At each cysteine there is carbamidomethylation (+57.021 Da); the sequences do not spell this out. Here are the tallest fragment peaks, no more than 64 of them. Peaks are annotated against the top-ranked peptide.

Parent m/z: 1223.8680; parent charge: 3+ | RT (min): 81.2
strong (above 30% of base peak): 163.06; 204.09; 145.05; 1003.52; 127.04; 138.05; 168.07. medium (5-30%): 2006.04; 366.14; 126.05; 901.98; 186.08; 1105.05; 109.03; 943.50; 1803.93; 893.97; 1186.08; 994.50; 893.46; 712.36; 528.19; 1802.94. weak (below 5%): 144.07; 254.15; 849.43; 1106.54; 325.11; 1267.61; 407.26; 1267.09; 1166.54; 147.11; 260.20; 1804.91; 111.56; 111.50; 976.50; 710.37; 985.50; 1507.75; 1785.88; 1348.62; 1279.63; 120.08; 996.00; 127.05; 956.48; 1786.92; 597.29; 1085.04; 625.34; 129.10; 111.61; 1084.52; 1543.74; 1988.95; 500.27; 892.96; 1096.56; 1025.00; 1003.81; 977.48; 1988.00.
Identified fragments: {"y1 +K": 147.11, "y2 +L": 260.20, "y3 +F": 407.26, "y5 +SM": 625.34, "y6 +S": 712.36, "y7 +H": 849.43, "b5": 500.27, "b14": 1543.74, "y1-H2O": 129.10, "b3-H2O": 254.15, "b6-NH3": 597.29, "b7-NH3": 710.37, "HexNAc fragment oxonium": 138.05, "HexNAc fragment oxonium": 144.07, "HexNAc-2H2O oxonium": 168.07, "HexNAc-H2O oxonium": 186.08, "HexNAc oxonium": 204.09, "HexHexNAc oxonium": 366.14, "Hex2HexNAc oxonium": 528.19, "Y0^2": 901.98, "Y1^2": 1003.52, "Y2^2": 1105.05, "Y3^2": 1186.08, "Y4^2": 1267.09, "Y0": 1802.94, "Y1": 2006.04, "immonium F": 120.08, "Y0 13C": 1803.93}
Proposed sequence: LSALDNLLN(+1864.63)HSSMFLK picked at isotope +2, 0.90
Matched intensity: 53% | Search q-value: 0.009 | Protein: Hypoxia up-regulated protein 1 (HYOU1, Q9Y4L1) | Taxon: Homo sapiens

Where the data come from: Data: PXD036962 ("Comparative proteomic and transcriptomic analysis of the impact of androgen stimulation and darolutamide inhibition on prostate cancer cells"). Sample organism: Homo sapiens. Recorded for this sample: strain: VCaP; material: prostate cancer cell line. Proteolytic enzyme: trypsin. Instrument: Q Exactive Plus (fragmentation by HCD).